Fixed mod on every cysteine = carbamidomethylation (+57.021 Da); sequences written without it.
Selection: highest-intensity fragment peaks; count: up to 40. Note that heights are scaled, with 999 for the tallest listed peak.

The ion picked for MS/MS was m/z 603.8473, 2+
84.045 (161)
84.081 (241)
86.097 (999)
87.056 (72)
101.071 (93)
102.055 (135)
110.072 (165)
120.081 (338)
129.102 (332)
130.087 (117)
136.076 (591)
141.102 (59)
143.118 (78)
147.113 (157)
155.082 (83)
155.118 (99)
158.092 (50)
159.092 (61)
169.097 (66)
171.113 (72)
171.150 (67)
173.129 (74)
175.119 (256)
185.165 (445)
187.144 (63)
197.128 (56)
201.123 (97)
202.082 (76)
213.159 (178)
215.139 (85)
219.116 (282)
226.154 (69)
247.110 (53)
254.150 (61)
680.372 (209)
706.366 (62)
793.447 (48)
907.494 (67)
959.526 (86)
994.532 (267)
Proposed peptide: VLSNITLQYR 0.99
PTMs: none | Theoretical neutral mass: 1205.6768 Da | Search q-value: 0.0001 | Protein: Proteasome subunit beta (PANT1444_LOCUS4347, A0A7S0E685) | Residues: 136-145 | Precursor neutral mass: 1205.680 Da | Order taken from the database: V1-L2, N4-I5, T6-Y9
Fragment matches:
84.045 (161) <Q-NH3 immonium>
84.081 (241) <?>
86.097 (999) <L/I immonium>
87.056 (72) <N immonium>
101.071 (93) <Q immonium>
102.055 (135) <?>
110.072 (165) <?>
120.081 (338) <?>
129.102 (332) <?>
130.087 (117) <?>
136.076 (591) <Y immonium>
141.102 (59) <?>
143.118 (78) <?>
147.113 (157) <?>
155.082 (83) <?>
155.118 (99) <?>
158.092 (50) <y1-NH3>
159.092 (61) <?>
169.097 (66) <?>
171.113 (72) <?>
171.150 (67) <?>
173.129 (74) <int. LS-CO>
175.119 (256) <y1>
185.165 (445) <a2>
187.144 (63) <int. IT-CO>
197.128 (56) <int. IT-H2O>
201.123 (97) <int. LS>
202.082 (76) <int. SN>
213.159 (178) <b2>
215.139 (85) <int. IT>
219.116 (282) <?>
226.154 (69) <?>
247.110 (53) <?>
254.150 (61) <?>
680.372 (209) <y5>
706.366 (62) <?>
793.447 (48) <?>
907.494 (67) <y7>
959.526 (86) <?>
994.532 (267) <y8>

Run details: The biological material was derived from Phaeocystis antarctica. The study examines how the Antarctic haptophyte Phaeocystis antarctica responds to a matrix of iron and vitamin B12 conditions, testing whether it requires B12. Cultures were analysed by label-free shotgun proteomics with proteogenomics, which detected a B12-independent methionine synthase fusion protein (MetE-fusion). The proteins were cleaved with trypsin. Measured on Q Exactive.